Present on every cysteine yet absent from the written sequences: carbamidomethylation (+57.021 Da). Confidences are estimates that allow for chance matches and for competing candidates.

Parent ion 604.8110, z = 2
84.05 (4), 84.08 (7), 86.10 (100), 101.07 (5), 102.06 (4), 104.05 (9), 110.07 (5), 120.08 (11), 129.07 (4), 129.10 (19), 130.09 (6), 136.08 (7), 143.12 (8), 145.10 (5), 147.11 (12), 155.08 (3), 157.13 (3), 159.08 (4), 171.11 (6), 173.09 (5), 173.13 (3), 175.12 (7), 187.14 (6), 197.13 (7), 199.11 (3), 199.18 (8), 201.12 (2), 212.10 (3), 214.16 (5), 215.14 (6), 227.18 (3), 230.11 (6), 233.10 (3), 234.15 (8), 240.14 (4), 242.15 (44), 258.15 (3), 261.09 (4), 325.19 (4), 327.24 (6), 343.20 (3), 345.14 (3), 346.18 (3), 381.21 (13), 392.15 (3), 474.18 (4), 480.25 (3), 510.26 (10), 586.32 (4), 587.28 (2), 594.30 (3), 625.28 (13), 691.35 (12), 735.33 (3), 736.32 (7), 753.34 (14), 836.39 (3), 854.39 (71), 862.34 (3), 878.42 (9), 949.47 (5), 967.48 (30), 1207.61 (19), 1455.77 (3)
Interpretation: AGIITQDEFSK
P(correct): 0.99
Other possibilities: none found
Chemical formula: C53H85N13O19 | Theoretical neutral mass: 1207.6085 Da | Precursor mass error: -0.8 ppm | Intensity explained: 77% | Bonds covered: 9 of 10 | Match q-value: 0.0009 | Species: Sordaria macrospora | Measured neutral mass: 1207.607 Da | Order not fixed by the main ion series: A1-G2
Explained peaks: 84.05 -> Imm-E-H2O; 84.08 -> Imm-K-NH3; 86.10 -> Imm-L/I; 101.07 -> a2; 102.06 -> Imm-E; 120.08 -> Imm-F; 129.07 -> b2; 129.10 -> y1-H2O; 130.09 -> y1-NH3; 143.12 -> internal-GI-CO; 147.11 -> y1; 171.11 -> internal-GI; 187.14 -> internal-IT-CO; 197.13 -> internal-IT-H2O; 199.18 -> internal-II-CO; 212.10 -> internal-TQ-H2O; 214.16 -> a3; 215.14 -> internal-IT; 227.18 -> internal-II; 230.11 -> internal-TQ; 234.15 -> y2; 242.15 -> b3; 325.19 -> internal-ITQ-H2O; 343.20 -> internal-ITQ; 345.14 -> internal-TQD; 381.21 -> y3; 392.15 -> internal-DEF; 474.18 -> internal-TQDE; 510.26 -> y4; 625.28 -> y5; 735.33 -> y6-H2O; 736.32 -> y6-NH3; 753.34 -> y6; 836.39 -> y7-H2O; 854.39 -> y7; 949.47 -> y8-H2O; 967.48 -> y8

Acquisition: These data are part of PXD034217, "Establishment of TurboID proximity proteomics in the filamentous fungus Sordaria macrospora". organism=Sordaria macrospora. Conditions of this sample: material: mycelium; medium: Sordaria Westergaard's medium with 50 nM biotin and 40 mg/L arginine; time: 4 days growth; treatment: biotin boost 10 µM, 30 min; extract: biotin affinity purification (Strep-Tactin). The digest was prepared with trypsin. The peptides were measured on Q Exactive HF. The software merged each recognised isotope cluster into one peak at charge 1.